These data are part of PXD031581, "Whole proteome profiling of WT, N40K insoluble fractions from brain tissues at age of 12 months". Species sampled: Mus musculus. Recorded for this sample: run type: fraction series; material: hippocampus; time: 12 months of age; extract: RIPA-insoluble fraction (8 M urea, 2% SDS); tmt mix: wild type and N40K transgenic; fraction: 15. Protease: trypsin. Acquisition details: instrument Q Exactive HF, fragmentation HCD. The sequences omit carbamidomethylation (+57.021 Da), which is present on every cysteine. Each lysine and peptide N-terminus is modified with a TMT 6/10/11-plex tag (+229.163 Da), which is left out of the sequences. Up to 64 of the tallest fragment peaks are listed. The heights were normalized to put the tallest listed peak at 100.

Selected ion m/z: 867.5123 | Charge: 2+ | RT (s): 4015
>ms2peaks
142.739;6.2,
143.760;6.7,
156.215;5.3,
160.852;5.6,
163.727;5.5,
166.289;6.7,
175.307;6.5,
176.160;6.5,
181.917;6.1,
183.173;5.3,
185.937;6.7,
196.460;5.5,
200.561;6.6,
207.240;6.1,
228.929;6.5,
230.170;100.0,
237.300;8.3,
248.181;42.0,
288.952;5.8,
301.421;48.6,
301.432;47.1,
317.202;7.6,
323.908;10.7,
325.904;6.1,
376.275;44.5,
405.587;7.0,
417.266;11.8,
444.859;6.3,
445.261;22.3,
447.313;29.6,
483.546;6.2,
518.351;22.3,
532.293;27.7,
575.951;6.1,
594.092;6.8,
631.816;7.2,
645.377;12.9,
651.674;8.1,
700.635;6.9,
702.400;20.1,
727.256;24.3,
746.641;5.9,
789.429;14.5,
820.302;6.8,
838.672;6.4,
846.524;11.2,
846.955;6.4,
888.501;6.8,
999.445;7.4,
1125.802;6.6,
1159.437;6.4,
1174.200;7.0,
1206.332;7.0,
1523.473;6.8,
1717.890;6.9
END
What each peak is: 376.275 y1 +K | 447.313 y2 +A | 518.351 y3 +A | 846.524 y6 +SQL | 317.202 b1 +S | 445.261 b3 +GA | 532.293 b4 +S | 645.377 b5 +L | 702.400 b6 +G | 789.429 b7 +S | 888.501 b8 +V | 417.266 a3 | 230.170 intact tag
Possible sequences:
1) SGASLGSVSQLAAK (99%)
Modifications: only the fixed ones | Molecular formula: C69[13C]8H134N18[15N]2O24 | Calculated monoisotopic mass: 1733.0089 Da | Bonds covered: 10 of 13 | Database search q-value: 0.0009 | Protein match: CDKN2A-interacting protein (Cdkn2aip, Q8BI72) | Position in protein: 368-381